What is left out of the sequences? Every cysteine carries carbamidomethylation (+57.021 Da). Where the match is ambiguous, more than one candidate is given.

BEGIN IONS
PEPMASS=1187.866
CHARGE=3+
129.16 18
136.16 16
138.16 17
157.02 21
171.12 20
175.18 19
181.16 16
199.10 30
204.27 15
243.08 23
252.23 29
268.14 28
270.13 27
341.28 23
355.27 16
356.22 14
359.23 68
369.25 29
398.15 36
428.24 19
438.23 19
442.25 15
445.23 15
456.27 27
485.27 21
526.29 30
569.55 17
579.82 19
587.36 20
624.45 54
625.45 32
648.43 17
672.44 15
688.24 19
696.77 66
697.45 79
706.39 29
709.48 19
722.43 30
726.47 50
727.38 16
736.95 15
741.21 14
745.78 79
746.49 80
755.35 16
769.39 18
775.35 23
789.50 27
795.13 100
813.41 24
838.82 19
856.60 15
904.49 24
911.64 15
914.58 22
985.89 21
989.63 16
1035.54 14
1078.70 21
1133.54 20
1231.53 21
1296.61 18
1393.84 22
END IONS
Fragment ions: nothing assigned
Peptide call: no confident match
Measured neutral mass: 3560.576 Da

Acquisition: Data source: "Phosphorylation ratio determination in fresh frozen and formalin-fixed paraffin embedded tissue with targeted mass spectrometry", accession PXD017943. The analysed material came from Homo sapiens. Experimental condition: material: formalin-fixed paraffin-embedded brain tissue; clinical group: glioblastoma multiforme. Spectrometer: Orbitrap Fusion Lumos. Fragment m/z values are accurate only to about 0.5.